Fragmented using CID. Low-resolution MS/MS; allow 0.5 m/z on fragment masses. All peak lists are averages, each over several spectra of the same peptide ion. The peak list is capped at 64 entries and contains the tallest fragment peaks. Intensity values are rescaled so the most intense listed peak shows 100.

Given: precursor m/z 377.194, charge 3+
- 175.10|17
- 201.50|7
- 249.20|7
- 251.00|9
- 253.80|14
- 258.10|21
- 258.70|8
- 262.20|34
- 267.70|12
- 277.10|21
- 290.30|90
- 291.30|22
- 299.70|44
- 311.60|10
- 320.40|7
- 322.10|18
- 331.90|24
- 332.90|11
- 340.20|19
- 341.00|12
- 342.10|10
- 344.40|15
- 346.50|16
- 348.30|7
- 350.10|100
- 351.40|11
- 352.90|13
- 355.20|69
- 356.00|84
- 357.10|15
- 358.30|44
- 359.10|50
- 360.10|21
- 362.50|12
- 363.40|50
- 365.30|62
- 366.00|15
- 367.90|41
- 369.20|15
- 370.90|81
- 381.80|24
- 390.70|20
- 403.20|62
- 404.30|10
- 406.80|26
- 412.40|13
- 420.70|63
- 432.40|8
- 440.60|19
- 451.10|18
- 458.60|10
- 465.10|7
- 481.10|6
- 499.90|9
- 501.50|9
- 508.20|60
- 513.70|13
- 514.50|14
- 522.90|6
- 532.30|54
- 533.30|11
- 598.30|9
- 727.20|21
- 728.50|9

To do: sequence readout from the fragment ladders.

The 3+ precursor at m/z 377.194 corresponds to a neutral mass of 1128.560 Da.

From a start of water plus a proton (19.018), the y ions read from the C-terminal end:
y1 175.10: +156.08 = R
y2 290.30: +115.20 = D
y3 403.20: +112.90 = L/I
y4 532.30: +129.10 = E
Mass difference, last y ion to MH+: 597.27 = a gap, left open

b series read N-terminus first; origin at a proton (1.007):
b2 251.00: +249.99 = a mass that would fit C + F, or C + M(+15.99), or H + L/I, or S + Y
b3 350.10: +99.10 = V
b4 451.10: +101.00 = T
b5 598.30: +147.20 = a gap consistent with F, or M(+15.99)
b6 727.20: +128.90 = E
How far from the last b ion to MH+ minus water? 384.36 = a gap, left open

From these steps alone: [gap 249.99]VT[gap 147.20]ELDR. L is written for L/I.

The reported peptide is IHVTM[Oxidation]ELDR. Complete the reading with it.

- IH: calculated 250.143, observed 249.99
- M[Oxidation]: calculated 147.035, observed 147.20
The whole peptide comes to 1128.560 Da, against 1128.560 measured.

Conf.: confident, 99%
Peak identities:
mz,ion
175.10,y1
251.00,b2
290.30,y2
299.70,b5(2+)
322.10,a3
340.20,y5(2+)
350.10,b3
390.70,y6(2+)
403.20,y3
404.30,y3 M+1
420.70,b7(2+)
451.10,b4
532.30,y4
533.30,y4 M+1
598.30,b5
727.20,b6